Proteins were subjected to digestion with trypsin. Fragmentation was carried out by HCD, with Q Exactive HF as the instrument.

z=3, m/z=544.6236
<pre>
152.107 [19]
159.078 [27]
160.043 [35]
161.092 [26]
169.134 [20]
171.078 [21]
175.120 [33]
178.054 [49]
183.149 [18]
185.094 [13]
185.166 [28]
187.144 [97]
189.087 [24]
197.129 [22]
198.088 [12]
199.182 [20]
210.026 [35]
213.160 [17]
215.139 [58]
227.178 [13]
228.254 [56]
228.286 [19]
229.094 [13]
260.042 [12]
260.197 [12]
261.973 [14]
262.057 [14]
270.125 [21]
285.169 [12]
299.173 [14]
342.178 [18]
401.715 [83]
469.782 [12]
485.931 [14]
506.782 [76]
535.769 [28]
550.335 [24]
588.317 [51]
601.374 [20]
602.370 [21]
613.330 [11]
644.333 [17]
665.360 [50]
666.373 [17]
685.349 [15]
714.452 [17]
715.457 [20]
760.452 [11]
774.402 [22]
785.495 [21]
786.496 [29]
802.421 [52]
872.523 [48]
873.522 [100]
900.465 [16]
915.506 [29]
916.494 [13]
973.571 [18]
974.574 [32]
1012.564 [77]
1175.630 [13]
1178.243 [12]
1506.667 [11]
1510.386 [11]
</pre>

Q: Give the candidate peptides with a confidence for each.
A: ASQGIYPLHDVYIR
Reliability: near certain, 99%

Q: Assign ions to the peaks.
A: b2 (159.078), y1 (175.120), QGI internal (299.173), y6(2+) (401.715), y8(2+) (506.782), y4 (550.335), y9(2+) (588.317), y5 (665.360), y6 (802.421), y7 (915.506), y8 (1012.564), y9 (1175.630)

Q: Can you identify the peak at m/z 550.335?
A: The signal at m/z 550.335 corresponds to y4, namely the last 4 residues (VYIR), charge 1+.